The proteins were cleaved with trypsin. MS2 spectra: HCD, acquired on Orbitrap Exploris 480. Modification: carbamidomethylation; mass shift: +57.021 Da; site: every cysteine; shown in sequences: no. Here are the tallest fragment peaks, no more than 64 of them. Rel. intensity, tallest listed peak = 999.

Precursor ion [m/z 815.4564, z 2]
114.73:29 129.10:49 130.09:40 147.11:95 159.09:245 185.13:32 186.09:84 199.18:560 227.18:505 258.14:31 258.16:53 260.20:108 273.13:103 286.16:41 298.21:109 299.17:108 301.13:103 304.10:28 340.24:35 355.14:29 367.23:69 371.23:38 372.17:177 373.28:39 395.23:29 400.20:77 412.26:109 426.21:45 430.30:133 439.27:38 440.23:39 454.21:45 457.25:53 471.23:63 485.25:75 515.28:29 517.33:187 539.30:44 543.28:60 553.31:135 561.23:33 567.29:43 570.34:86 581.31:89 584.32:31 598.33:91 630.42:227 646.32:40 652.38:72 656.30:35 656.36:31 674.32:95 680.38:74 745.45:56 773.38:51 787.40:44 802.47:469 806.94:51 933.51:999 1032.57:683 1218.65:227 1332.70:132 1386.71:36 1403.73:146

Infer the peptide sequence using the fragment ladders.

Precursor m/z 815.4564, charge 2+, neutral mass 1628.898 Da.

Stepping through the y ions from the C-terminus, beginning from water plus a proton (19.018):
y1 147.11: +128.09 = K
y2 260.20: +113.09 = L/I
y3 373.28: +113.08 = L/I
y4 430.30: +57.02 = G
y5 517.33: +87.03 = S
y6 630.42: +113.09 = L/I
y8 802.47: +172.05 = a mass that would fit D + G
y9 933.51: +131.04 = M
y10 1032.57: +99.06 = V
y11 1218.65: +186.08 = W
y12 1332.70: +114.05 = N
y13 1403.73: +71.03 = A
From the end of the y ladder to the whole peptide (MH+): 226.18 = perhaps L/I + L/I

Start at 1.007 (a proton) and follow the b series from the N-terminus:
b2 227.18: +226.17 = perhaps L/I + L/I
b3 298.21: +71.03 = A
b4 412.26: +114.05 = N
b5 598.33: +186.07 = W

What the steps support is {226.17}ANWVM{172.05}LSGLLK; they leave the rest open. Each L may be isoleucine.

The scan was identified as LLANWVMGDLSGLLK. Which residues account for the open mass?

LL accounts for the 226.17 gap (calc. 226.168).
GD accounts for the 172.05 gap (calc. 172.048).
The peptide's calculated mass is 1628.896 Da.

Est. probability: 99%
Marked peaks: y9 (933.51); y10 (1032.57); a2 (199.18); b2 (227.18); y8 (802.47); Imm-W (159.09); y6 (630.42); y11 (1218.65); y5 (517.33); ANW internal (372.17); y13 (1403.73); y4 (430.30); y12 (1332.70); b4 (412.26); b3 (298.21); LAN internal (299.17); y2 (260.20); NW-CO internal (273.13); NW internal (301.13); y1 (147.11); b5 (598.33); b5-NH3 (581.31); a5 (570.34); AN internal (186.09); NWV internal (400.20); LANW internal (485.25); b6-NH3 (680.38); ANWV internal (471.23); WV-CO internal (258.16); precursor-NH3++ (806.94); y1-H2O (129.10); WV internal (286.16); y1-NH3 (130.09); y3 (373.28); LSGL internal (371.23); y13-NH3 (1386.71); LA internal (185.13); LSG internal (258.14); b4-NH3 (395.23); MGD internal (304.10)